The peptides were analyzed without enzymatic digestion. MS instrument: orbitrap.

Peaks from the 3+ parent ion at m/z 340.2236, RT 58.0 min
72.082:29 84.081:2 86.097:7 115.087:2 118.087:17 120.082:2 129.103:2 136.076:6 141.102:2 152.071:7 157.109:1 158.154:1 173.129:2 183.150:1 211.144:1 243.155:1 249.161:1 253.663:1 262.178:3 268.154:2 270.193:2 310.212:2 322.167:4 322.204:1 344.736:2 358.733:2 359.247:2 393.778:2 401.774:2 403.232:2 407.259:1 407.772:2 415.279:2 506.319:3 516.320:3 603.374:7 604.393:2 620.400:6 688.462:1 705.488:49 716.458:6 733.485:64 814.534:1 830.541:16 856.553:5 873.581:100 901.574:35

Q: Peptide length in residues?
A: Peptide length = 9 residues.

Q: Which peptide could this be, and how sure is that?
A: RLPRPLPAV 99%

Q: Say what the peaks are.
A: [(72.082, "imm. V"), (86.097, "imm. L/I"), (118.087, "y1+"), (183.150, "internal LP-CO"), (211.144, "internal LP"), (253.663, "b4-NH3++"), (262.178, "b4++"), (270.193, "b2+"), (358.733, "b6-NH3++"), (407.259, "b7-NH3++"), (506.319, "b4-NH3+"), (603.374, "b5-NH3+"), (620.400, "b5+"), (705.488, "a6+"), (716.458, "b6-NH3+"), (733.485, "b6+"), (830.541, "b7+"), (873.581, "a8+"), (901.574, "b8+")]